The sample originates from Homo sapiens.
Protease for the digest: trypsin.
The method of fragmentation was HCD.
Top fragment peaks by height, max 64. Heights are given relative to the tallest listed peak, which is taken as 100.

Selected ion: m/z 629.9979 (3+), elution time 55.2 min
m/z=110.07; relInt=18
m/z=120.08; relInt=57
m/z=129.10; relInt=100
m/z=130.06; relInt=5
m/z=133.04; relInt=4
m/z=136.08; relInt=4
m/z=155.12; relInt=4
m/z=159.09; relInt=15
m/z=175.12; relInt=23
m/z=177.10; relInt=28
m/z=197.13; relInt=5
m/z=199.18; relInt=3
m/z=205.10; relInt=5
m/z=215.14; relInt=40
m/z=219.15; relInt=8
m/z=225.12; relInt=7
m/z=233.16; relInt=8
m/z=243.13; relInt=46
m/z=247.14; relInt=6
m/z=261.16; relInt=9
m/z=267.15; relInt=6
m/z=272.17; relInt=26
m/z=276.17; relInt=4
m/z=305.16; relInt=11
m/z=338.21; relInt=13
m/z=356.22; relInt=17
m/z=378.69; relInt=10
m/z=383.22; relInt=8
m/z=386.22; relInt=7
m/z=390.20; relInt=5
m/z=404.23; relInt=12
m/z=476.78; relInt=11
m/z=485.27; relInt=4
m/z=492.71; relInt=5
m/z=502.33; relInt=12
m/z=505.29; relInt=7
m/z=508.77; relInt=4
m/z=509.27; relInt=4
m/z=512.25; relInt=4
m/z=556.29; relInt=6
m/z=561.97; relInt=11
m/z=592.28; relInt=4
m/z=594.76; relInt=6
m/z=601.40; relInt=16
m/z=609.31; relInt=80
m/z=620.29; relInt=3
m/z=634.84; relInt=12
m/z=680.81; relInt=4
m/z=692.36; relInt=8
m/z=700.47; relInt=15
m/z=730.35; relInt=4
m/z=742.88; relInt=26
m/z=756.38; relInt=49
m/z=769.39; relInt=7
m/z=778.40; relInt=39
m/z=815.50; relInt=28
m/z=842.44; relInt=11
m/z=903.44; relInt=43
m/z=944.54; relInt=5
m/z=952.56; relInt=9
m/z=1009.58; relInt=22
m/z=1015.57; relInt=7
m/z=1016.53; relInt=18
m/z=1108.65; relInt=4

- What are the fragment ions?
  175.12 = y1, 502.33 = y4, 601.40 = y5, 700.47 = y6, 815.50 = y7, 952.56 = y8, 476.78 = y8^2, 1009.58 = y9, 505.29 = y9^2, 1108.65 = y10, 634.84 = y11^2, 692.36 = y12^2, 742.88 = y13^2, 778.40 = y14^2, 842.44 = y15^2, 561.97 = y15^3, 205.10 = b2, 404.23 = b4, 594.76 = b11^2, 769.39 = y14-H2O^2, 386.22 = b4-H2O, 177.10 = a2, 110.07 = imm. H, 120.08 = imm. F, 133.04 = imm. C(cam)

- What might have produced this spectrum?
  #1 GFKATDC(+57.02)VGHDVVTLLR	99%
Looks chimeric with: ELLFFPEHAR (2+, m/z 629.83): 243.13 = b2, 356.22 = b3, 383.22 = y3, 512.25 = y4, 609.31 = y5, 756.38 = y6, 903.44 = y7, 1016.53 = y8